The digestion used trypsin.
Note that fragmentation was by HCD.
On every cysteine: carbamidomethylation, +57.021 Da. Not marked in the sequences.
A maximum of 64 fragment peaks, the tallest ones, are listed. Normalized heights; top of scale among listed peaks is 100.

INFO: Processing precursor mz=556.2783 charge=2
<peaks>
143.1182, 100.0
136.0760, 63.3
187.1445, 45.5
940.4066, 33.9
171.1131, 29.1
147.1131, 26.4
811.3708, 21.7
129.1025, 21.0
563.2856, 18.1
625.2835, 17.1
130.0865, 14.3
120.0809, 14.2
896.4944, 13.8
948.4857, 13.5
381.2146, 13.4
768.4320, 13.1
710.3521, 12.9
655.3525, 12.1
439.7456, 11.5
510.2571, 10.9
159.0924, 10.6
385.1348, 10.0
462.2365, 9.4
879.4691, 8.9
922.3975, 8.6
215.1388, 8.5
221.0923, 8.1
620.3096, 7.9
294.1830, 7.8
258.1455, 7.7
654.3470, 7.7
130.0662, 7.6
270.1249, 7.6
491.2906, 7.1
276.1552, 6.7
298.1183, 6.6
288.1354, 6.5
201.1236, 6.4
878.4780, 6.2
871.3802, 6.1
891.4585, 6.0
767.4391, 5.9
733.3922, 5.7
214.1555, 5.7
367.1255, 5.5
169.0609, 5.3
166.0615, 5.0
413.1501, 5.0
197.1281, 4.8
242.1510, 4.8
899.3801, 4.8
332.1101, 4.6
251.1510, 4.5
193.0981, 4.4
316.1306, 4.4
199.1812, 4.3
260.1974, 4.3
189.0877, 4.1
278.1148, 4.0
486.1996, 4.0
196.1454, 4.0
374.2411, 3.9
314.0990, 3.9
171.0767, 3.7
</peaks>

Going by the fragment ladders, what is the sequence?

With a charge of 2+, the precursor at m/z 556.2783 amounts to 1110.542 Da as a neutral molecule.

y series, reading in from the C-terminus, initial value water plus a proton (19.018):
y1 147.1131: +128.0953 = K
y2 260.1974: +113.0843 = L/I
y3 374.2411: +114.0437 = N
y5 620.3096: +246.0685 = tentatively D + M, order unknown
y6 733.3922: +113.0826 = L/I
y8 891.4585: +158.0663 = tentatively A + S, or G + T, order unknown
y9 948.4857: +57.0272 = G
Spacing between the final y ion and MH+: 163.06 = Y

b ions in order from the N-terminus, measured from a proton (1.007):
b2 221.0923: +220.0850 = tentatively G + Y, order unknown
b3 278.1148: +57.0225 = G

Between the cleavages of b 278.1148 and y 733.3922, by the precursor mass: 101.05 = T

Combined: YGGTL{246.0685}NLK. These steps give only the mass of each gap. Read L as L or I.

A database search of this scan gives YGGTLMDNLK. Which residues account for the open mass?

MD weighs 246.067, for the gap of 246.0685.
Its calculated mass is 1110.538 Da, and the precursor gives 1110.542.

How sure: 99%
Fragment annotation: 129.1025 y1-H2O, 130.0865 y1-NH3, 136.0760 imm Y, 147.1131 y1, 193.0981 a2, 221.0923 b2, 260.1974 y2, 278.1148 b3, 374.2411 y3, 620.3096 y5, 733.3922 y6, 891.4585 y8, 948.4857 y9
Probable second peptide in the scan: AVEWDESFK (2+, m/z 555.76): 171.1131 b2, 294.1830 y2, 381.2146 y3, 510.2571 y4, 625.2835 y5, 940.4066 y7